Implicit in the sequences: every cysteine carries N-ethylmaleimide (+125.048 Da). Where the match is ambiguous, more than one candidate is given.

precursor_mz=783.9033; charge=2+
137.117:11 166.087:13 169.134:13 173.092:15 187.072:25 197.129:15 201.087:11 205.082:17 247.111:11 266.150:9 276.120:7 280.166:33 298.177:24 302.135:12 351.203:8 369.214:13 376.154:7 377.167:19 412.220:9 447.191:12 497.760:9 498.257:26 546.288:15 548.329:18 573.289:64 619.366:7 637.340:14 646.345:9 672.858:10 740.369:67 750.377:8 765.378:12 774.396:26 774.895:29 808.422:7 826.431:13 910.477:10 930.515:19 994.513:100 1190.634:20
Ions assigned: 205.082 [y2], 276.120 [y3], 377.167 [y4], 573.289 [y6], 247.111 [b2], 376.154 [b3], 447.191 [b4], 994.513 [b10], 497.760 [b10^2], 546.288 [b11^2], 1190.634 [b12], 646.345 [b13^2], 187.072 [y2-H2O], 930.515 [b10-CH4SO], 637.340 [b13-H2O^2], 672.858 [b14-H2O^2], 774.895 [precursor-H2O^2], 169.134 [internal VP-CO], 173.092 [internal TA], 197.129 [internal VP], 201.087 [internal EA], 280.166 [internal PVT-H2O], 298.177 [internal PVT], 302.135 [internal TAE], 369.214 [internal PVTA], 412.220 [internal PSAGV], 498.257 [internal PVTAE]
Interpretation: VM[Oxidation]EAK[Label:13C(6)15N(2)]PSAGVPVTAEG
Assignment confidence: very high, 99%
Modifications: oxidation on M2 and a heavy SILAC label on K5; Theoretical neutral mass: 1565.7851 Da; Error: +4.5 ppm; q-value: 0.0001; Protein's organism: Drosophila melanogaster

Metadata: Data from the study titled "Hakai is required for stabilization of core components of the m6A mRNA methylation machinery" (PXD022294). The sample was taken from Drosophila melanogaster. Sample details: strain: S2R+; material: cells; silac mix: Hakai knockdown (heavy) vs lacZ control knockdown (light), forward. The digestion used trypsin. Precursors were fragmented using HCD; instrument: Q Exactive Plus.